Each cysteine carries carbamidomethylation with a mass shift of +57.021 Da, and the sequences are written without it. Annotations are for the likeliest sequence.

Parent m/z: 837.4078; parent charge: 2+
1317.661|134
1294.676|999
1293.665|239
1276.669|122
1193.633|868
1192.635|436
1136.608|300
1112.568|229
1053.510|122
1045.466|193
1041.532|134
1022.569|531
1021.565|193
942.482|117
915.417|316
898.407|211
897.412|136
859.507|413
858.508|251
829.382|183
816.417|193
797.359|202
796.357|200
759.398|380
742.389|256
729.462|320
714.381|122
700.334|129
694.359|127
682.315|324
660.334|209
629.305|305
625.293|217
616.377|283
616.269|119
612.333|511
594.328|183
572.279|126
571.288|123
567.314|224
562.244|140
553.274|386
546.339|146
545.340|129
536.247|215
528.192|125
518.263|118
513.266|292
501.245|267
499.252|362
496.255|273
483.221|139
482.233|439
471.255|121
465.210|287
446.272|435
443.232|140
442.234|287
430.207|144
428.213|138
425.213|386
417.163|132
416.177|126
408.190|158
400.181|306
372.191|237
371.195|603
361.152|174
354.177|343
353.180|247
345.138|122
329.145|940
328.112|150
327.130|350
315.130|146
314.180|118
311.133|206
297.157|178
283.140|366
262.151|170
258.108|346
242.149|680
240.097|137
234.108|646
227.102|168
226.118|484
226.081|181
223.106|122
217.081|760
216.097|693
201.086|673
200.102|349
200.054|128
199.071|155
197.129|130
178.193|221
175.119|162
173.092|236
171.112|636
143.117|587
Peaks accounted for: 143.117: a(2) | 171.112: b(2) | 216.097: y(2)-H2O | 217.081: y(2)-NH3 | 234.108: y(2) | 242.149: b(3) | 283.140: internal GPQ | 297.157: internal PQA | 311.133: internal AEQ-H2O | 315.130: internal AEN | 329.145: internal AEQ | 345.138: y(3)-H2O | 353.180: b(4)-H2O | 354.177: internal GPQA | 371.195: b(4) | 400.181: internal AQAE | 416.177: y(4)-H2O | 417.163: y(4)-NH3 | 425.213: internal PQAQ | 428.213: internal VAEQ | 430.207: internal FGPQ | 471.255: a(5) | 499.252: b(5) | 518.263: internal EQLF | 562.244: y(5) | 594.328: b(6)-H2O | 612.333: b(6) | 625.293: internal PQAQAE | 759.398: b(7) | 816.417: b(8) | 897.412: y(9)-H2O | 915.417: y(9) | 1041.532: b(10) | 1045.466: y(10)-NH3 | 1112.568: b(11) | 1293.665: b(13)-H2O
ID: AVAEQLFGPQAQAENT
Est. probability: 0.99
Lower-ranked matches: n/a
Modifications: none | Formula: C72H112N20O26 | Monoisotopic mass: 1672.8057 Da | Mass error: -2.8 ppm | Peptide ends: one end was not made by the enzyme

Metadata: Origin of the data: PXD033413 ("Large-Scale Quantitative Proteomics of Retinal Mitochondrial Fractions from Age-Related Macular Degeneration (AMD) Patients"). In terms of species, the sample is from Homo sapiens. Conditions of this sample: material: retinal pigment epithelium, organelle-enriched fraction; clinical group: no AMD (Minnesota Grading System stage 1). Digestion enzyme: trypsin. These spectra were measured on Orbitrap Fusion Lumos.